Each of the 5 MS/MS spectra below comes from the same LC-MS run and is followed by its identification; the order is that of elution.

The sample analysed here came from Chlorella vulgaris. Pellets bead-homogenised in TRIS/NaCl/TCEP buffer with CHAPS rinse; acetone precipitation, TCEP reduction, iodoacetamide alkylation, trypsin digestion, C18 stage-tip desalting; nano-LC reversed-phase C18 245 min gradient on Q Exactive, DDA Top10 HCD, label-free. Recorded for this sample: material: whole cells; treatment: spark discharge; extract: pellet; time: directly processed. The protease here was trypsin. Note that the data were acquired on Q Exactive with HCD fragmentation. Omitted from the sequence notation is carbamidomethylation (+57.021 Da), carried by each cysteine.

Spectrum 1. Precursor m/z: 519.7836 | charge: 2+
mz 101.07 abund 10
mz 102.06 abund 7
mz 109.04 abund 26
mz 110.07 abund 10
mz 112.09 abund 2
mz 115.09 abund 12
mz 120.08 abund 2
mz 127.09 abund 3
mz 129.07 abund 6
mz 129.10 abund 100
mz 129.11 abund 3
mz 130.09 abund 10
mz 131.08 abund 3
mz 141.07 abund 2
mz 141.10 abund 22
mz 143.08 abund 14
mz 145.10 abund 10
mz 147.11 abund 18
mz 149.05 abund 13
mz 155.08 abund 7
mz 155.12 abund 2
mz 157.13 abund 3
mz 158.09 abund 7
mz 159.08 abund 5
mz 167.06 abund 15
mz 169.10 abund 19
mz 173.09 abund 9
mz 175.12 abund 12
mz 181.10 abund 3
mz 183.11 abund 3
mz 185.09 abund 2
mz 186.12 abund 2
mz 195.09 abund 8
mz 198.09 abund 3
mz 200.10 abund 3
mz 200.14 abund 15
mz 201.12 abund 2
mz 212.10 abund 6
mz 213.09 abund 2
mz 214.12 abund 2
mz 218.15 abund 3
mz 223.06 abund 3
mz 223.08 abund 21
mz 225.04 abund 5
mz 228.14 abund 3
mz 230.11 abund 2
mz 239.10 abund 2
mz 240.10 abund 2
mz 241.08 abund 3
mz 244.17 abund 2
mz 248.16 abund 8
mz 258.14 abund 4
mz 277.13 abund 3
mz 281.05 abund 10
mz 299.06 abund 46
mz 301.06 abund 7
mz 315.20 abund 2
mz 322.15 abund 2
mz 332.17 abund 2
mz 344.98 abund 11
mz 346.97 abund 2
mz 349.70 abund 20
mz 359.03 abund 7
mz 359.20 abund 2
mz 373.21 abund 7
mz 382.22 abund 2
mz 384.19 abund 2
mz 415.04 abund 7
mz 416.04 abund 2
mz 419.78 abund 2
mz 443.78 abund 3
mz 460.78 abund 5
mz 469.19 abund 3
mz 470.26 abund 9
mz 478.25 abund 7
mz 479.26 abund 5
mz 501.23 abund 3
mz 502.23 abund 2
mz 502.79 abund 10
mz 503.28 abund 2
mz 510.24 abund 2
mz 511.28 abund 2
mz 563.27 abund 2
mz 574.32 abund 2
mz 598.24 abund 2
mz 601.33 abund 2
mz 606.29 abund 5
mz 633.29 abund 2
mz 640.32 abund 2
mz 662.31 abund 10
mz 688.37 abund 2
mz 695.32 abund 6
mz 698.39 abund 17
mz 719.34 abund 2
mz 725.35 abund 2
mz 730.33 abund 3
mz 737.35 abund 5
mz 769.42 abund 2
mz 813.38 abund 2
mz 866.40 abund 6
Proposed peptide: TAPAPASQPAK, probability 85%; another sequence or form, probability 15%
Observed mass: 1037.553 Da
Fragment ions: 129.10 y1-H2O, 349.70 y7(2+), 147.11 y1, 698.39 y7, 200.14 y2-H2O, 101.07 immonium Q, 145.10 a2, 130.09 y1-NH3, 173.09 b2, 155.08 b2-H2O, 218.15 y2, 601.33 y6, 511.28 precursor-NH3(2+), 315.20 y3, 201.12 y2-NH3, 769.42 y8

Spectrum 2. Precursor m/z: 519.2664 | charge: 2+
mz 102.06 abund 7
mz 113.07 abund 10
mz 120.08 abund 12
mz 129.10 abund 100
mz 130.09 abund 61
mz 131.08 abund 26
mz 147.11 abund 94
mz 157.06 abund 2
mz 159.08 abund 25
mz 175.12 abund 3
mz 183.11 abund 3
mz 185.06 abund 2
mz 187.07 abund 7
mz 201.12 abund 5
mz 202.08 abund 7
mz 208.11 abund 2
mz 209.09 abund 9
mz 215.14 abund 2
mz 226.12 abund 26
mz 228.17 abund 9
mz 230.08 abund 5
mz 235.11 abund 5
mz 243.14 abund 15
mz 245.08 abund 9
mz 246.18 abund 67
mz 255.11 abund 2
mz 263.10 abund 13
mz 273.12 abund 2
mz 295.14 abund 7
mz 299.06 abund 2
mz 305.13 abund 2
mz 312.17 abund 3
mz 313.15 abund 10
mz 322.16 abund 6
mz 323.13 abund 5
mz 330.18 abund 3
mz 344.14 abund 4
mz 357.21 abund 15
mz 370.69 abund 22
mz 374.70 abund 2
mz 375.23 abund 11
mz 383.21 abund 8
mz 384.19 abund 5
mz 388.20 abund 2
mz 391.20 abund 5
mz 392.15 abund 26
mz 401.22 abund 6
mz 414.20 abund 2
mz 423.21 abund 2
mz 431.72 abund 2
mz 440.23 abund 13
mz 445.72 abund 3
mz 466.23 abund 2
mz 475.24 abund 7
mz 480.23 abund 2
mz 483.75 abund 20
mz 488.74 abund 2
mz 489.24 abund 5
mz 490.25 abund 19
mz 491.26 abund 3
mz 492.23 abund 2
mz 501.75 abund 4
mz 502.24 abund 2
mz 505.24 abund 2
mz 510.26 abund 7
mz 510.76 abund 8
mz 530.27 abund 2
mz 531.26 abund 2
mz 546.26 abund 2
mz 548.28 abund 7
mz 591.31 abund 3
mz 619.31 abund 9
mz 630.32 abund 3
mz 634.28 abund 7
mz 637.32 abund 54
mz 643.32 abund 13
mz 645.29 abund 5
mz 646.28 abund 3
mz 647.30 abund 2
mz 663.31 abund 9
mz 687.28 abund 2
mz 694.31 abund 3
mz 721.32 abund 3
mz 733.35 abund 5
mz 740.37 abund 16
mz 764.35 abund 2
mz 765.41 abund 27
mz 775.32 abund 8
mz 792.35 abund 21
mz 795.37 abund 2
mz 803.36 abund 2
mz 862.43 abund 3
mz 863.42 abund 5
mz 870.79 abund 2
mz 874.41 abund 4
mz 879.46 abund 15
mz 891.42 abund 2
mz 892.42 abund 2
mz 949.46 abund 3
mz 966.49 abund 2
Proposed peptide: ASNKFDEVK, probability 99%
Observed mass: 1036.518 Da
Fragment ions: 129.10 y1-H2O, 147.11 y1, 246.18 y2, 130.09 y1-NH3, 637.32 y5, 765.41 y6, 131.08 a2, 392.15 int(FDE), 159.08 b2, 792.35 b7, 483.75 y8(2+), 490.25 y4, 879.46 y7, 243.14 int(NK), 357.21 y3-H2O, 440.23 y7(2+), 263.10 int(FD), 120.08 immonium F, 375.23 y3, 663.31 b6, 245.08 int(DE), 228.17 y2-H2O, 619.31 y5-H2O, 383.21 y6(2+), 510.76 precursor-NH3(2+), 510.26 precursor-H2O(2+), 548.28 b5, 475.24 y8-NH3(2+), 202.08 int(SN), 102.06 immonium E, 401.22 b4, 863.42 a8, 235.11 int(FD-CO), 384.19 b4-NH3, 391.20 int(KFD), 344.14 int(DEV), 949.46 y8-NH3, 330.18 int(SNK), 646.28 b6-NH3, 312.17 int(SNK-H2O), 862.43 y7-NH3, 892.42 b8 M+1, 431.72 y7-NH3(2+), 891.42 b8, 505.24 int(NKFD), 530.27 b5-H2O, 374.70 y6-NH3(2+), 255.11 b3-H2O, 764.35 a7, 966.49 y8, 273.12 b3

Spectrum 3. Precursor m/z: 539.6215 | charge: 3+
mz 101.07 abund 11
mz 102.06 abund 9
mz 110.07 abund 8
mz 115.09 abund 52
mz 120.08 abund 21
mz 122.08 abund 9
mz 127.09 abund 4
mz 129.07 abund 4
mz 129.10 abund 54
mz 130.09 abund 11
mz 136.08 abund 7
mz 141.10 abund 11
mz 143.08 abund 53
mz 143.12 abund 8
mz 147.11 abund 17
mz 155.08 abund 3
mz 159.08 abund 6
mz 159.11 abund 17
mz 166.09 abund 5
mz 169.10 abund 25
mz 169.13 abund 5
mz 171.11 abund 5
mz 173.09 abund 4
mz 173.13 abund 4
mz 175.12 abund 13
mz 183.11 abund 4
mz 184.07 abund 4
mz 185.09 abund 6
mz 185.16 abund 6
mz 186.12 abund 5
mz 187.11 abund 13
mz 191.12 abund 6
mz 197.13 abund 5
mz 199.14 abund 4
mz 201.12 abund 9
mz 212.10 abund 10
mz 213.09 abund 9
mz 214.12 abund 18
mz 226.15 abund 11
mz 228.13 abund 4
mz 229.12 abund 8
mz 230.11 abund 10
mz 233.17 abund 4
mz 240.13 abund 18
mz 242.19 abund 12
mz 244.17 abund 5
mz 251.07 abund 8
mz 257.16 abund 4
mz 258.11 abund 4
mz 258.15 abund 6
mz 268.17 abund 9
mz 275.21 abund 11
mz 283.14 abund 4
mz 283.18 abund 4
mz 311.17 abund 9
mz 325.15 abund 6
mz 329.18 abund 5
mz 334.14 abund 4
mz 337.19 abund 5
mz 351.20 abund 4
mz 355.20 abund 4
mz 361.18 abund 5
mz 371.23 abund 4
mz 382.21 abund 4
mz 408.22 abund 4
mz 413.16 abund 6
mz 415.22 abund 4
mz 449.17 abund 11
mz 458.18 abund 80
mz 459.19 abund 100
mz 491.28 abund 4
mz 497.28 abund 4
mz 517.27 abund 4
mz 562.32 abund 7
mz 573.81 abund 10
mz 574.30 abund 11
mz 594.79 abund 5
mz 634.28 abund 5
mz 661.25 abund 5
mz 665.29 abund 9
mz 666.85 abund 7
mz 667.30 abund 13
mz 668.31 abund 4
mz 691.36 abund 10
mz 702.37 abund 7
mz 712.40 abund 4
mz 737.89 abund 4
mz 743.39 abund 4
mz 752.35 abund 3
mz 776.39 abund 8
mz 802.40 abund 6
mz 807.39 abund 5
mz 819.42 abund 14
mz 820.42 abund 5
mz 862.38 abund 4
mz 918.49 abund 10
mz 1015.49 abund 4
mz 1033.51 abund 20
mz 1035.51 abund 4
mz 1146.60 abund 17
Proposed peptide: AAAASVLDVQEATDKK, probability 99%
Observed mass: 1615.843 Da
Fragment ions: 129.10 y1-H2O, 143.08 b2, 115.09 a2, 1033.51 y9, 240.13 int(ASV-H2O), 214.12 b3, 147.11 y1, 1146.60 y10, 819.42 y7, 187.11 y3-NH3(2+), 130.09 y1-NH3, 101.07 immonium Q, 275.21 y2, 574.30 y10(2+) M+1, 573.81 y10(2+), 918.49 y8, 212.10 int(AAS-H2O), 230.11 int(AAS), 691.36 y6, 102.06 immonium E, 666.85 y12(2+), 702.37 y13(2+), 562.32 y5, 802.40 y7-NH3, 258.15 int(ASV), 329.18 int(AASV), 186.12 a3, 737.89 y14(2+), 491.28 y4, 371.23 int(ASVL), 517.27 y9(2+), 415.22 int(SVLD)

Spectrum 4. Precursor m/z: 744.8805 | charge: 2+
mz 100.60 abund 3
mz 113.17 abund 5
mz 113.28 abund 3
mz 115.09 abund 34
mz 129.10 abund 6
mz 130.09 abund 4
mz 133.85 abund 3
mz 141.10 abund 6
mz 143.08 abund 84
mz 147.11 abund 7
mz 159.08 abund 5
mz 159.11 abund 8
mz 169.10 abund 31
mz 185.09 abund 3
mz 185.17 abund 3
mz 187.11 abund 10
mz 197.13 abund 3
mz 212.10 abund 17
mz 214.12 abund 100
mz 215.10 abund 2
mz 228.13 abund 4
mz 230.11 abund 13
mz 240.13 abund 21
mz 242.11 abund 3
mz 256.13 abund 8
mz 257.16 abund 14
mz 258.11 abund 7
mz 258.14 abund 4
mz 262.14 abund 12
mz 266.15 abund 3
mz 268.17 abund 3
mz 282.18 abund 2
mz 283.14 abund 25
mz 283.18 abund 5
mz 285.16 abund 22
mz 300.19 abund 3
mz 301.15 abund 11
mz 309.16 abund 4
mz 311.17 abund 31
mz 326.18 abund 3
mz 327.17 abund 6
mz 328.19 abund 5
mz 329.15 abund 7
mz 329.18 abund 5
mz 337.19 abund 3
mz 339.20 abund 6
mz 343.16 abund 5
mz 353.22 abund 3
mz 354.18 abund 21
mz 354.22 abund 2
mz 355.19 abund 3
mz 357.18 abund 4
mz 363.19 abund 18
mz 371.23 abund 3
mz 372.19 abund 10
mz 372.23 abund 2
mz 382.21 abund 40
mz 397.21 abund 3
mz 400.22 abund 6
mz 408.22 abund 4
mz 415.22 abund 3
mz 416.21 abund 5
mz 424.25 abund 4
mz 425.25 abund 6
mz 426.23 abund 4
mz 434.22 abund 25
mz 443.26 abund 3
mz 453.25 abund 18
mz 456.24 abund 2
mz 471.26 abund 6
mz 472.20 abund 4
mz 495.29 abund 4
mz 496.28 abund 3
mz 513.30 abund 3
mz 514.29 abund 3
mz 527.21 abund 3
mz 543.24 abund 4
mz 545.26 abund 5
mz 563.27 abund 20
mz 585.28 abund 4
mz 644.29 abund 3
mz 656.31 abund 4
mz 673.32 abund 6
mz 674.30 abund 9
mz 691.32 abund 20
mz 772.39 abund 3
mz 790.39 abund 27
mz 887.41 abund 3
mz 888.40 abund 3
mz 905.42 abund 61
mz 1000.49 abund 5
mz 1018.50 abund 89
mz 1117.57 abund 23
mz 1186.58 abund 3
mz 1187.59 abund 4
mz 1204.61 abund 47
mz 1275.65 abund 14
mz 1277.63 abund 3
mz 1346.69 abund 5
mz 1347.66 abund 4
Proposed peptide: AAAASVLDVQEATDK, probability 99%
Observed mass: 1487.746 Da
Fragment ions: 214.12 b3, 1018.50 y9, 143.08 b2, 905.42 y8, 1204.61 y11, 115.09 a2, 169.10 int(SV-H2O), 790.39 y7, 434.22 y4, 1117.57 y10, 285.16 b4, 354.18 b5-H2O, 691.32 y6, 563.27 y5, 453.25 b6-H2O, 363.19 y3, 212.10 int(AAS-H2O), 1275.65 y12, 257.16 a4, 230.11 int(AAS), 262.14 y2, 301.15 int(AAAS), 372.19 b5, 187.11 int(SV), 674.30 y6-NH3, 159.11 int(SV-CO), 147.11 y1, 329.15 int(QEA), 258.11 int(QE), 673.32 y6-H2O, 471.26 b6, 129.10 y1-H2O, 329.18 int(AASV), 1000.49 y9-H2O, 328.19 int(VLD), 159.08 int(AS), 1346.69 y13, 416.21 y4-H2O, 343.16 int(DVQ), 228.13 int(VQ), 472.20 int(DVQE), 130.09 y1-NH3, 357.18 int(VQE), 443.26 a6, 772.39 y7-H2O, 415.22 int(SVLD), 887.41 y8-H2O, 888.40 y8-NH3, 371.23 int(ASVL), 300.19 int(SVL), 456.24 int(LDVQ), 215.10 int(DV), 282.18 int(SVL-H2O)

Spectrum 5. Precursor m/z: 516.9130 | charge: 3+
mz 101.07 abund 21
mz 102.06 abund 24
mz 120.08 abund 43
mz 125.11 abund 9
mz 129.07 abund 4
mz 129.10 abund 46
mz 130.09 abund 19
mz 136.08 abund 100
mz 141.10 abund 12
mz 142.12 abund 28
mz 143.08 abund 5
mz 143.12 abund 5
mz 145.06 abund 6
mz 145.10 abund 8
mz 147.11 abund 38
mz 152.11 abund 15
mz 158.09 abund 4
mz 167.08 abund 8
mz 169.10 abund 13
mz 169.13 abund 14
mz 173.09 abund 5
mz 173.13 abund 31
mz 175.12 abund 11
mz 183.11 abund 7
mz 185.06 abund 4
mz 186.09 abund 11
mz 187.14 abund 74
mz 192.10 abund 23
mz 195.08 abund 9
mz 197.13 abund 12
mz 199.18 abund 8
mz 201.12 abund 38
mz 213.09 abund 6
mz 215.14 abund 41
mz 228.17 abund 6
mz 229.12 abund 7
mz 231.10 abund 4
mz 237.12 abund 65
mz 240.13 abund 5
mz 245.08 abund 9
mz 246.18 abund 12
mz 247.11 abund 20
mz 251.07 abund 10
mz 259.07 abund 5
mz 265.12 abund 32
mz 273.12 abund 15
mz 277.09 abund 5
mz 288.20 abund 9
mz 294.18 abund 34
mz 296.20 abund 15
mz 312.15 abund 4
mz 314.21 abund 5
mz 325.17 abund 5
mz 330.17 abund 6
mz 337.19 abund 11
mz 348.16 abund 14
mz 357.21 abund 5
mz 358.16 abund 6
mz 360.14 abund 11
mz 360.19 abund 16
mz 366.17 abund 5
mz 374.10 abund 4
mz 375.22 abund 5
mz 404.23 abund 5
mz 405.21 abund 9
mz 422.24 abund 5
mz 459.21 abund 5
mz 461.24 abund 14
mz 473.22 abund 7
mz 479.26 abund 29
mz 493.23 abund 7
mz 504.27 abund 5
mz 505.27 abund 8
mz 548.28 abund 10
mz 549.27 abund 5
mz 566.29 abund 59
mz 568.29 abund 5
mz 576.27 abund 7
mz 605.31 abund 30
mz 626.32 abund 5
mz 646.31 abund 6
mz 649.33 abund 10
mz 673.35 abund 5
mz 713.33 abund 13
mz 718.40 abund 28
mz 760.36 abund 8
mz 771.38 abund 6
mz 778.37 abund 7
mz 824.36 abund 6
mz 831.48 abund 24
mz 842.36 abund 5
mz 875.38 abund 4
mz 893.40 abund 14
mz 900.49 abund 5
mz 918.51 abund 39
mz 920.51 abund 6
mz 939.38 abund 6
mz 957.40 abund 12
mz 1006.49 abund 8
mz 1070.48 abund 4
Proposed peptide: LTYTLDEM(+15.99)SGQFK, probability 99%
Observed mass: 1547.717 Da
Fragment ions: 136.08 immonium Y, 187.14 a2, 566.29 y5, 129.10 y1-H2O, 120.08 immonium F, 215.14 b2, 147.11 y1, 294.18 y2, 102.06 immonium E, 101.07 immonium Q, 130.09 y1-NH3, 360.19 b3-H2O, 273.12 int(SGQ), 348.16 int(TYT-H2O), 461.24 b4-H2O, 893.40 y8-CH4SO, 713.33 y6, 197.13 b2-H2O, 957.40 y8, 649.33 y6-CH4SO, 548.28 y5-H2O, 405.21 y3-NH3, 1006.49 y9-CH4SO, 493.23 int(YTLD), 778.37 y7-CH4SO, 358.16 int(LDE), 939.38 y8-H2O, 824.36 y7-H2O, 404.23 y3-H2O, 842.36 y7, 366.17 int(TYT), 459.21 int(TLDE), 422.24 y3, 240.13 y4(2+), 1070.48 b9
Looks chimeric with: ISLLTEEVK [z=2] - 201.12 b2, 246.18 y2, 314.21 b3, 375.22 y3, 504.27 y4, 605.31 y5, 718.40 y6, 831.48 y7, 918.51 y8